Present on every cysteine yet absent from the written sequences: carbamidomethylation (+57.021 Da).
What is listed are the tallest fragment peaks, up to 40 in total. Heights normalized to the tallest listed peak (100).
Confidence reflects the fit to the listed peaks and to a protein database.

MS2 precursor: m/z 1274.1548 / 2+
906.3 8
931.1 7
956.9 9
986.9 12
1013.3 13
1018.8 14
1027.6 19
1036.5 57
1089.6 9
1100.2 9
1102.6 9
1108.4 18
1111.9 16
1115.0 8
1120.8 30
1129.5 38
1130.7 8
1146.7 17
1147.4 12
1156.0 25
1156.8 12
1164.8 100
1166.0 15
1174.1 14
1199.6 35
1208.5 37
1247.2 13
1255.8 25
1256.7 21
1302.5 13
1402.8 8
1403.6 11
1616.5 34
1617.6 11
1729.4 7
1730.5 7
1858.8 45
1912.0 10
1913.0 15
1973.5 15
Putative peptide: ISTFSVGPDRNQTNVLENVWASI (firm, 99%)
Calculated mass: 2546.2765 Da; Precursor mass error: +7.3 ppm; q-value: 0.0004; Protein match: Adenylosuccinate synthetase (purA, A0A2T5IIK2); Protein positions: 96-118; Observed mass: 2546.295 Da
What each peak is: 931.1 (y8), 956.9 (y17²⁺), 986.9 (b18²⁺), 1013.3 (y9-NH3), 1036.5 (b19²⁺), 1129.5 (b20²⁺), 1164.8 (b21²⁺ or y21-H2O²⁺), 1174.1 (y21²⁺), 1208.5 (b22²⁺ or y22-H2O²⁺), 1302.5 (b12), 1403.6 (b13), 1616.5 (b15), 1617.6 (b15 iso1), 1858.8 (b17), 1913.0 (y17)

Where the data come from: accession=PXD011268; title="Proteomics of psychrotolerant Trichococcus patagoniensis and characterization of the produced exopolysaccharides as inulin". Derived from Trichococcus patagoniensis. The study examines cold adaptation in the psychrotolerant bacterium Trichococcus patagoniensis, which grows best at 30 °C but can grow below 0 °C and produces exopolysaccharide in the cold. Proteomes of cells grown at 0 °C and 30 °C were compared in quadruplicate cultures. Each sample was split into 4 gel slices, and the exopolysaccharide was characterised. Cells lysed by French press; 40 µg protein run briefly on SDS gel, Coomassie stained, reduced and carbamidomethylated, cut into 4 slices, in-gel trypsin digestion; nanoLC–LTQ-Orbitrap XL MS/MS. Conditions of this sample: strain: DSM 18806T; material: cells; treatment: growth at 30 °C; extract: French press lysate, in-gel tryptic digest; fraction: gel slice b. Protein cleavage by trypsin. Fragmentation | CID. The fragment scans are low resolution (about ±0.5 m/z).